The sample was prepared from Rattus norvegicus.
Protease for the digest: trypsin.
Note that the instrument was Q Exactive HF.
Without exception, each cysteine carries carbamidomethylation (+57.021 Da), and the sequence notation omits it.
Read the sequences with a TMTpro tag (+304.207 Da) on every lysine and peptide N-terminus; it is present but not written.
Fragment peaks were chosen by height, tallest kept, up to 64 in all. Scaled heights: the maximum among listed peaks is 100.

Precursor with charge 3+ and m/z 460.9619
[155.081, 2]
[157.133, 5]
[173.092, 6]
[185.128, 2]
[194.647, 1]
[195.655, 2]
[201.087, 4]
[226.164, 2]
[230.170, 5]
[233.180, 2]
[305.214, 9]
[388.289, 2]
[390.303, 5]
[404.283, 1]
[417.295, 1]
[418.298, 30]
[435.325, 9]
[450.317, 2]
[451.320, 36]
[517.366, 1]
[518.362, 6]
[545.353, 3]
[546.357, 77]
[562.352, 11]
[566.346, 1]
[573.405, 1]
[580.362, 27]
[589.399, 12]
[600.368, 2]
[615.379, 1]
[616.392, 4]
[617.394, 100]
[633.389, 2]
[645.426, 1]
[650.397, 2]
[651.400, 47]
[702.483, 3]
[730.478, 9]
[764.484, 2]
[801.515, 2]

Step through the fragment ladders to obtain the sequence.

The neutral mass calculated from the precursor m/z 460.9619 and charge 3+ is 1379.864 Da.

In the y series, reading runs from the C-terminus and begins at water plus a proton (19.018):
y1 451.320: +432.302 = K(+304.21)
y2 580.362: +129.042 = E
y3 651.400: +71.038 = A
y4 764.484: +113.084 = L/I
Last y ion to MH+: 616.39 = a stretch of undetermined residues

b series, N-terminal residue first, counted from a proton (1.007):
b1 418.298: +417.291 = L/I with the terminal +304.21
b2 546.357: +128.059 = Q
b3 617.394: +71.037 = A
b4 730.478: +113.084 = L/I
b5 801.515: +71.037 = A
From the final b ion to the full peptide (MH+, water subtracted): 561.35 = a gap, perhaps E + K(+304.21)

Assigned peptide LQAIAEK, theoretical mass 1379.863 Da. The ladders do not distinguish L from I.

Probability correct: 99%
Assignments:
AI-CO internal 157.133
AE-CO internal 173.092
AI internal 185.128
AE internal 201.087
y1++ 226.164
tag ion 305.214
a1 390.303
b1 418.298
y1 451.320
a2 518.362
b2 546.357
y2-H2O 562.352
y2 580.362
a3 589.399
b3-NH3 600.368
b3 617.394
y3-H2O 633.389
y3 651.400
a4 702.483
b4 730.478
y4 764.484
b5 801.515